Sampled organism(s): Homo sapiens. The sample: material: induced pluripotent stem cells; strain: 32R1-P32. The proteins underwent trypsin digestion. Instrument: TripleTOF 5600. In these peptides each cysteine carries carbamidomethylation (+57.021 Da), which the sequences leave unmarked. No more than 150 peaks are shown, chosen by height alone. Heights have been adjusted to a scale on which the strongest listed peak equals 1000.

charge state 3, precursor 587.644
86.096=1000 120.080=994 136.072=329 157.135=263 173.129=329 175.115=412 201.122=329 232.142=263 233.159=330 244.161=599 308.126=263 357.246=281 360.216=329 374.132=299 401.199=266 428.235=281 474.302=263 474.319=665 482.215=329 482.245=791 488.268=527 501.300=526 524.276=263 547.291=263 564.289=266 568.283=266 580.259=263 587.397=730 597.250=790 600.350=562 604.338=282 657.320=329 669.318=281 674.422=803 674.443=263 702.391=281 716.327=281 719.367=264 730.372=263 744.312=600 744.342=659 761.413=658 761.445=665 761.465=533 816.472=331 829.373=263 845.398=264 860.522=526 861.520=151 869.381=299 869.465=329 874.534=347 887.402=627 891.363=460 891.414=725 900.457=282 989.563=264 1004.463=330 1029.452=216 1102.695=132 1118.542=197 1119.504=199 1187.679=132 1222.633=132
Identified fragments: y4 = 474.302, y6 +SL = 674.422, y7 +S = 761.445, y8 +L = 874.534, y11 +LAE = 1187.679, y13 2+ +ES = 702.391, b8 = 887.402, b6-H2O = 669.318, b8-H2O = 869.381, a2 = 201.122, internal-ESLA = 401.199, immonium L/I = 86.096
First choice: LDEESLAELSSLSVLR
Match probability: 90%
Molecular formula: C75H129N19O29
Matched intensity: 21%
Protein match: Leucine-rich repeats and immunoglobulin-like domains protein 1 (LRIG1, Q96JA1)
Protein's organism: Homo sapiens
Order not shown by the fragments: L1-E3, E4-S5, L6-E8, S11-L12, S13-R16